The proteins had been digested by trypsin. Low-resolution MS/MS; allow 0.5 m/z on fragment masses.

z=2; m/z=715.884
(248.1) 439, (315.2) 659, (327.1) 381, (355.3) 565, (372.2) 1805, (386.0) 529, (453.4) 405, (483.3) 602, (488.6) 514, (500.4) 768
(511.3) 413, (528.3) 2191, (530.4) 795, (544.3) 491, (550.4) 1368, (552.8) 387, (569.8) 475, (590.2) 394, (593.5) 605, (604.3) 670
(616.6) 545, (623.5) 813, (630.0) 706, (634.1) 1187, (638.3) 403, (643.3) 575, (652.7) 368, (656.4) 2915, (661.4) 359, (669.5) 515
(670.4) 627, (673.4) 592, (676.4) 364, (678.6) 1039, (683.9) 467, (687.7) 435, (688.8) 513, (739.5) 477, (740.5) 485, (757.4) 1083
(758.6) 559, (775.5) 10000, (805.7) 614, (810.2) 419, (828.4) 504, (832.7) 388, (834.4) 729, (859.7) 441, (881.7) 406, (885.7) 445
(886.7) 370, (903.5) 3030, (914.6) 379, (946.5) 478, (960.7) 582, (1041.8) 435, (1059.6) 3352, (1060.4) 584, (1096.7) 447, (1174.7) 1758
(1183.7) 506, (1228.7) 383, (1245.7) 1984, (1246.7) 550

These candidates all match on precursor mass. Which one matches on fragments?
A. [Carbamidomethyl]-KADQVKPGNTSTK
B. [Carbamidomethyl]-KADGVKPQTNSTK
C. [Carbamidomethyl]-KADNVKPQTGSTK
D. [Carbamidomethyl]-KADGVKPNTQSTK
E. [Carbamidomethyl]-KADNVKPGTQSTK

Option B. Matching b and y ions: 14 for A, 17 for B, 11 for C, 15 for D and 11 for E.

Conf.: 85%
Interpreted peaks: 248.1: y2, 355.3: b3-NH3, 372.2: b3, 500.4: a5, 511.3: b5-NH3, 528.3: b5, 530.4: y10++, 550.4: y5, 623.5: y12++, 634.1: b12-H2O++, 638.3: b6-H2O, 656.4: b6, 661.4: y6-NH3, 757.4: y7-H2O, 758.6: y7-H2O isotope, 775.5: y7, 881.7: b8, 903.5: y8, 1059.6: y10, 1096.7: b10, 1174.7: y11, 1183.7: b11, 1228.7: y12-NH3, 1245.7: y12, 1246.7: y12 isotope